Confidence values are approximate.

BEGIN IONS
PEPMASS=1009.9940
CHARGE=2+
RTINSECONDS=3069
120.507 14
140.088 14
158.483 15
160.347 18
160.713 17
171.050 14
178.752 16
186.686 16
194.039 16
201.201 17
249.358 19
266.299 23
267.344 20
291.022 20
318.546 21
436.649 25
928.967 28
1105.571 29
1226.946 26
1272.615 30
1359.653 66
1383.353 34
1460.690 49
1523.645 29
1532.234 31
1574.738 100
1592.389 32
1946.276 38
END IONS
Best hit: YPALNTSFNEEAGEIVHK - 90%
Formula: C90H135N23O30 | Share of listed intensity explained: 35% | Bond coverage: 5 of 17 | Source protein: Dihydrolipoyllysine-residue acetyltransferase component of pyruvate dehydrogenase complex (pdhC, Q59821) | Protein's organism: Staphylococcus aureus | Observed mass: 2017.973 Da | Residues the ladder does not order: Y1-L4, F8-E14, I15-K18
Peaks accounted for:
1272.615  y11
1359.653  y12
1460.690  y13
1523.645  b14
1574.738  y14

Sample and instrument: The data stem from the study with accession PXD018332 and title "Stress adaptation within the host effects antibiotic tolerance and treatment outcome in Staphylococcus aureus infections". The sample was sourced from Staphylococcus aureus. The sample: extract: insoluble protein fraction, trypsin digest. Enzyme used for proteolysis: trypsin. MS used: Q Exactive.